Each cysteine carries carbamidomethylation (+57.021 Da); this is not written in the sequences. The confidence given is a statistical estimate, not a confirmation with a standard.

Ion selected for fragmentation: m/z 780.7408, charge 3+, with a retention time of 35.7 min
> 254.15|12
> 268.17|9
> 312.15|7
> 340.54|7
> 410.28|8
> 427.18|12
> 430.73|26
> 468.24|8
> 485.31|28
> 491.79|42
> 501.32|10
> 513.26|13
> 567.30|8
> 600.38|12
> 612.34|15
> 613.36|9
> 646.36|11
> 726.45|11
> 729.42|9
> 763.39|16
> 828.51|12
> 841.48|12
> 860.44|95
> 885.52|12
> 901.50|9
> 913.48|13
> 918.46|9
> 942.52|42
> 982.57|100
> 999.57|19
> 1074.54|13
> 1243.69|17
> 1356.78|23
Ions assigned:
485.31	y5
613.36	y6
726.45	y7
841.48	y8
942.52	y9
513.26	b6
612.34	b7
268.17	internal PAV
Proposed sequence: AGADVVVVLADECVTDLQPAVAK
How sure: 90%
PTMs: only the fixed ones; Molecular formula: C101H170N26O35S; Precursor error: -1.6 ppm; Explained intensity: 21%; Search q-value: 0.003; Taxon: Myxococcus xanthus

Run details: Organism of origin: Myxococcus xanthus DK 1622. Sample conditions: strain: DK1622 background; material: cells. The digestion used trypsin. Fragmentation was carried out by HCD, with Orbitrap Exploris 480 as the instrument.